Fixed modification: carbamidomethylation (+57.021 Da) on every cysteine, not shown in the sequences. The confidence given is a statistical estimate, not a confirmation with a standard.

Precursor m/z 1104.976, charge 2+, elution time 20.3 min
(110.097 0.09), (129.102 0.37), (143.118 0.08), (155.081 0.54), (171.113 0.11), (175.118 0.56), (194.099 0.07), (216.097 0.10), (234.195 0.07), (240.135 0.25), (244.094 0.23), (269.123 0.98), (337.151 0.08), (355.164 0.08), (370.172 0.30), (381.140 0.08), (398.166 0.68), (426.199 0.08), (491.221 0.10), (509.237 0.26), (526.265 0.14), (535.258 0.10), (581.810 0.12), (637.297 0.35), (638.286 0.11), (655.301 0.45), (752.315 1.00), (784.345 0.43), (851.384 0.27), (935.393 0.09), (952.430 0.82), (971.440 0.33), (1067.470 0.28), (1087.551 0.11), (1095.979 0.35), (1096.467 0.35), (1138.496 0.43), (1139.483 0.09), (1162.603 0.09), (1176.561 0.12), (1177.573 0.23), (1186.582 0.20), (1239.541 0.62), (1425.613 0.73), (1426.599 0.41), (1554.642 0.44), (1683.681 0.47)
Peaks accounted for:
752.315 → y6
269.123 → b3
952.430 → y8
1425.613 → y13
398.166 → b4
1239.541 → y11
175.118 → y1
155.081 → b2
1683.681 → y15
655.301 → b6
1554.642 → y14
784.345 → b7
1138.496 → y10
1096.467 → prec-NH3²⁺
637.297 → b6-H2O
1095.979 → prec-H2O²⁺
370.172 → a4
851.384 → y7
509.237 → b5-NH3
244.094 → int NE
526.265 → b5
216.097 → int NE-CO
535.258 → y4
381.140 → b4-NH3
Suggested sequence: (+26.02)-AGNEKEEGETADTVGCCSLR
Estimated probability: 0.90
Lower-ranked matches: none in contention
Mods: an acetaldehyde adduct on the N-terminus
Monoisotopic mass: 2207.9423 Da
Backbone bonds with an ion: 13 of 19
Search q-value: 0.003
Neutral mass: 2207.937 Da
Stretches of unproven order: A1-G2, G8-E9, A11-D12, G15-C16, C17-L19

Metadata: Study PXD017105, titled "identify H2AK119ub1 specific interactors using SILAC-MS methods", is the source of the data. The sample material stems from Homo sapiens. Recorded for this sample: strain: HEK293T; material: nuclear extract pull-down; extract: mononucleosome pull-down, in-gel digest; bait: H2AK119ub1 mononucleosome and unmodified H2A mononucleosome mixed. The protease here was trypsin. Fragmentation by HCD; spectra measured on Q Exactive.